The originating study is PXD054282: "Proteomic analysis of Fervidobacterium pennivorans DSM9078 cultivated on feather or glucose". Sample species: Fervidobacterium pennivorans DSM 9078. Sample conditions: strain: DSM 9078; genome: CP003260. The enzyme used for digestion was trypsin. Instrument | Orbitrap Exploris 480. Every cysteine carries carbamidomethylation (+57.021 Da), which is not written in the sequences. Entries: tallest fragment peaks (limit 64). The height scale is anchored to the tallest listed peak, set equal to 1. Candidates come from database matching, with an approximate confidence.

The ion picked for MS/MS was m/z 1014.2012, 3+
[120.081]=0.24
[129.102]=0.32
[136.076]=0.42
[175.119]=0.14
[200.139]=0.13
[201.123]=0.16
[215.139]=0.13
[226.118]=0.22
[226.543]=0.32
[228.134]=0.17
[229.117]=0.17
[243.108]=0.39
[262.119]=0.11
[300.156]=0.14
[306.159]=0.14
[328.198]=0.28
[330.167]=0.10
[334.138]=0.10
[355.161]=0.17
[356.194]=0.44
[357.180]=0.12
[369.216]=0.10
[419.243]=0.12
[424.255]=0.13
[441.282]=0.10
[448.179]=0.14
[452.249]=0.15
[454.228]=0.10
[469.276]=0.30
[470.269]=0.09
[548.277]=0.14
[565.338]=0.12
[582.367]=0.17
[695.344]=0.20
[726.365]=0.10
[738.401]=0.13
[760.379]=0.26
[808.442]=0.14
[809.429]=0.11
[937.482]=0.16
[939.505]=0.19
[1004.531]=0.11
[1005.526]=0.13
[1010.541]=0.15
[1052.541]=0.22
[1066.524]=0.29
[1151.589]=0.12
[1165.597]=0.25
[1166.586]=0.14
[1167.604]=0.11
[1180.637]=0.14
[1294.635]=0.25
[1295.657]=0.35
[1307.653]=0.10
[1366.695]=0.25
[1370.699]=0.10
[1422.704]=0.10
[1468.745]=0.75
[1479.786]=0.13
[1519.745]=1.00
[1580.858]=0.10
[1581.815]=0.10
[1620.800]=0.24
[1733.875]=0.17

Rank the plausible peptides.
GANIIILDEPTAVLTPQEVEELFEIMR
Probability: 99%

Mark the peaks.
120.081 -> immonium F, 175.119 -> y1, 200.139 -> internal NI-CO, 201.123 -> internal LD-CO, 215.139 -> internal LT, 226.118 -> internal PQ, 228.134 -> internal NI, 229.117 -> internal LD, 243.108 -> b3, 306.159 -> y2, 328.198 -> a4, 355.161 -> internal PQE, 356.194 -> b4, 357.180 -> internal QEV, 369.216 -> internal PTAV, 419.243 -> y3, 441.282 -> a5, 452.249 -> b5-NH3, 454.228 -> internal PQEV, 469.276 -> b5, 548.277 -> y4, 565.338 -> b6-NH3, 582.367 -> b6, 695.344 -> y5, 760.379 -> y12^2, 808.442 -> y6, 937.482 -> y7, 939.505 -> b9, 1066.524 -> y8, 1165.597 -> y9, 1294.635 -> y10, 1422.704 -> y11, 1519.745 -> y12, 1620.800 -> y13, 1733.875 -> y14

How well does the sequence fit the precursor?
By calculation the m/z is 1014.2019, which means an error of -0.7 ppm.

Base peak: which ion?
Peak m/z 1519.745 -> y12: the last 12 residues (PQEVEELFEIMR), charge 1+.

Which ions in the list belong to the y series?
y1, y2, y3, y4, y5, y6, y7, y8, y9, y10, y11, y12, y13 and y14.

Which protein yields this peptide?
ATPase component of uncharacterized ABC-type transporter (Ferpe_0005, H9U9H5), residues 177 to 203.